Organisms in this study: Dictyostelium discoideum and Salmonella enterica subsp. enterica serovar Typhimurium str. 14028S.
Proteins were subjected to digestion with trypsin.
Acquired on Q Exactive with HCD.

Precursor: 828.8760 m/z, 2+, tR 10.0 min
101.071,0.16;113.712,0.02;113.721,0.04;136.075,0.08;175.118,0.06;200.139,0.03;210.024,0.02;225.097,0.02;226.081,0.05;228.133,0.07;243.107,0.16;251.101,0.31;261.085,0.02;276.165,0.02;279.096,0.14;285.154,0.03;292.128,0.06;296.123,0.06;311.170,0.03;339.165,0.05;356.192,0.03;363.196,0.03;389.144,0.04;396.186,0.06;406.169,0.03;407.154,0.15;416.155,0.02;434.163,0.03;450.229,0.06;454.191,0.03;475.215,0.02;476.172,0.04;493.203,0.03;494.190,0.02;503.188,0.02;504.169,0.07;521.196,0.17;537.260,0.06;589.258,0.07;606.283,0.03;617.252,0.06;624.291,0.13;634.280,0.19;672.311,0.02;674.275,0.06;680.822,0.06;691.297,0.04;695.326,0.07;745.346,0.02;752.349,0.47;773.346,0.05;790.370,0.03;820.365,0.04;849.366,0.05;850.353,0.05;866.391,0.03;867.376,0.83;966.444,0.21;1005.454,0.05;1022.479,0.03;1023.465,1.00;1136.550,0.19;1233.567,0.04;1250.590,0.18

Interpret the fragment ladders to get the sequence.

The neutral mass of the precursor (m/z 828.8760, 2+) is 1655.737 Da.

The y series goes from the C-terminus, and its starting value is water plus a proton (19.018):
y1 175.118: +156.100 = R
y2 276.165: +101.047 = T
y3 363.196: +87.031 = S
y4 450.229: +87.033 = S
y5 537.260: +87.031 = S
y6 624.291: +87.031 = S
y7 695.326: +71.035 = A
y8 752.349: +57.023 = G
y9 867.376: +115.027 = perhaps D
y10 966.444: +99.068 = V
y11 1023.465: +57.021 = G
y12 1136.550: +113.085 = L/I
y13 1250.590: +114.040 = N
Remaining mass between the last y ion and MH+: 406.15 = a gap, left open

b series | from N-terminus | start H+ (1.007):
b2 279.096: +278.089 = perhaps D + Y, or M + M(+15.99) (order unknown)
b3 407.154: +128.058 = Q
b4 521.196: +114.042 = N
b5 634.280: +113.084 = L/I
b6 691.297: +57.017 = G
b7 790.370: +99.073 = V

From these steps alone: <gap 278.089>QNLGV<gap 115.027>GASSSSTR. Leu and Ile weigh the same, so both are written L.

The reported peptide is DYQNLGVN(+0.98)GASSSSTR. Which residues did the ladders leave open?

Gap 278.089 -> DY (278.090)
Gap 115.027 -> N(+0.98) (115.027)
The whole peptide comes to 1655.739 Da, against 1655.737 measured.

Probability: 99%
Peak labels: y11 = 1023.465, y9 = 867.376, y8 = 752.349, a2 = 251.101, y10 = 966.444, y12 = 1136.550, b5 = 634.280, y13 = 1250.590, b4 = 521.196, int(QN) = 243.107, imm Q = 101.071, b3 = 407.154, b2 = 279.096, y6 = 624.291, imm Y = 136.075, b4-17 = 504.169, y7 = 695.326, int(NL) = 228.133, y1 = 175.118, y14-18^2 = 680.822, y5 = 537.260, b6-17 = 674.275, int(YQ) = 292.128, y4 = 450.229, b5-17 = 617.252, y11-18 = 1005.454, y9-18 = 849.366, b7-17 = 773.346, y9-17 = 850.353, b3-18 = 389.144, parent-17^2 = 820.365, y13-17 = 1233.567, b6 = 691.297, y3 = 363.196, int(QNL) = 356.192, int(NL-28) = 200.139, int(YQN) = 406.169, int(NLG) = 285.154, y6-18 = 606.283, b7 = 790.370, a4 = 493.203, y10-17^2 = 475.215, y2 = 276.165, b2-18 = 261.085, b4-18 = 503.188